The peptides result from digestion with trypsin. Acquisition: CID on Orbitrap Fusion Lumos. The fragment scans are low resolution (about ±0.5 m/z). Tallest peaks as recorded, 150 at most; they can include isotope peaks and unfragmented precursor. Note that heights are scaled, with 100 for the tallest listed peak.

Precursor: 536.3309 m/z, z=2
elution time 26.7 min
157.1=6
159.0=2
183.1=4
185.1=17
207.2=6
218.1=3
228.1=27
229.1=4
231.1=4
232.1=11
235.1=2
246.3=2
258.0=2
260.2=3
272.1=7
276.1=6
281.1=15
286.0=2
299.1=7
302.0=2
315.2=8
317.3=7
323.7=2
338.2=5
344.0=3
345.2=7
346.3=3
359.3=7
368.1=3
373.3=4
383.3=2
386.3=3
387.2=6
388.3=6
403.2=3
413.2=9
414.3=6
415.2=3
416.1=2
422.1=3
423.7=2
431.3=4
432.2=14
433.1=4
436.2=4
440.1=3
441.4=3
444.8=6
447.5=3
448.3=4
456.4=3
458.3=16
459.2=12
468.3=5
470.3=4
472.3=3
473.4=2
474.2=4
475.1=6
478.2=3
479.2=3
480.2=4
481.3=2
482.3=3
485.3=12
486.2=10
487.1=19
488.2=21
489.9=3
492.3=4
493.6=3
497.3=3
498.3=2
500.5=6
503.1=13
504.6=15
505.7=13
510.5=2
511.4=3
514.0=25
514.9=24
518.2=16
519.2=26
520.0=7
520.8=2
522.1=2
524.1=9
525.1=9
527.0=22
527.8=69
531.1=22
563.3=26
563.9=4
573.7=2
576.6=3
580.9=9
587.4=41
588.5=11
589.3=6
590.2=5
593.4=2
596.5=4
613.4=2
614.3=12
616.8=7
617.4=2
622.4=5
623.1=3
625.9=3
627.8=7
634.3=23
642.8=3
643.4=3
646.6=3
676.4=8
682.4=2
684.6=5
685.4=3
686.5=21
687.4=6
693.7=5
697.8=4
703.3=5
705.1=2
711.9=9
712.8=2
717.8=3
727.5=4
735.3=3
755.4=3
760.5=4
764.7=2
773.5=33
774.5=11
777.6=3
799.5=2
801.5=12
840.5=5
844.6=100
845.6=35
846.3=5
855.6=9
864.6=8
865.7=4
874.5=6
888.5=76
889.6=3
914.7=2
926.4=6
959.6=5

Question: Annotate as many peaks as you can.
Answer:
- 228.1: b2
- 232.1: y2
- 345.2: y3
- 386.3: b4
- 458.3: y4
- 468.3: b5-NH3
- 485.3: b5
- 487.1: y9++
- 527.8: prec-H2O++
- 587.4: y5
- 588.5: y5 isotope
- 614.3: b6
- 686.5: y6
- 687.4: y6 isotope
- 727.5: b7
- 755.4: y7-H2O
- 773.5: y7
- 774.5: y7 isotope
- 840.5: b8
- 844.6: y8
- 845.6: y8 isotope

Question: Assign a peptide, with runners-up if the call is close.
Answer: VKASVEILGR [near certain]